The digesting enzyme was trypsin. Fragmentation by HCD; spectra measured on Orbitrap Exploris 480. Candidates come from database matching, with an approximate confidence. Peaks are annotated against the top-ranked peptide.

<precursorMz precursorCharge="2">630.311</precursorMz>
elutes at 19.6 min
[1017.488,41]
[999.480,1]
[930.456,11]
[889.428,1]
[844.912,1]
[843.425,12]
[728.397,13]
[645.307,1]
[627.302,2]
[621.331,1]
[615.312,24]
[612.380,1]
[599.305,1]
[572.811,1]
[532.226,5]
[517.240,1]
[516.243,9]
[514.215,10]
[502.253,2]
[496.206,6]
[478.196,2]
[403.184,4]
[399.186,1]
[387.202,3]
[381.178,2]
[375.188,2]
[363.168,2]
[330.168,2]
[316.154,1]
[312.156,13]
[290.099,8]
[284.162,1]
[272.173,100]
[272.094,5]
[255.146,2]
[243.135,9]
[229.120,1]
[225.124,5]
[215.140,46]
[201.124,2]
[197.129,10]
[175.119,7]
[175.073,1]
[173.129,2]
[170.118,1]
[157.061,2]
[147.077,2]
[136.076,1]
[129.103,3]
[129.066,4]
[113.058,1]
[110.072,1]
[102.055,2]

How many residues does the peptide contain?
11 residues long.

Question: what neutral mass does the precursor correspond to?
The m/z less the proton mass (1.00728), all multiplied by 2, is 1258.607 Da.

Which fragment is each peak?
175.12 = y1 +R; 272.17 = y2 +P; 387.20 = y3 +D; 516.24 = y4 +E; 615.31 = y5 +V; 728.40 = y6 +I; 843.43 = y7 +D; 930.46 = y8 +S; 1017.49 = y9 +S; 243.14 = b2 +EI; 330.17 = b3 +S; 532.23 = b5 +SD; 645.31 = b6 +I; 255.15 = y2-NH3; 999.48 = y9-H2O; 225.12 = b2-H2O; 312.16 = b3-H2O; 399.19 = b4-H2O; 514.22 = b5-H2O; 627.30 = b6-H2O; 102.06 = a1; 215.14 = a2; 147.08 = int SS-CO; 157.06 = int SS-H2O; 173.13 = int IS-CO; 175.07 = int SS; 201.12 = int IS; 229.12 = int DI; 290.10 = int SSD; 316.15 = int SDI; 403.18 = int ISSD

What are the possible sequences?
EISSDIVEDPR, probability 99%

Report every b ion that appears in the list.
b2, b3, b5 and b6.

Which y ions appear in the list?
y1, y2, y3, y4, y5, y6, y7, y8 and y9.

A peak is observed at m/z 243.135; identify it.
The signal at m/z 243.135 corresponds to b2, namely the first 2 residues (EI), charge 1+.

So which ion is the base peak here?
m/z 272.173 is y2: the last 2 residues (PR), charge 1+.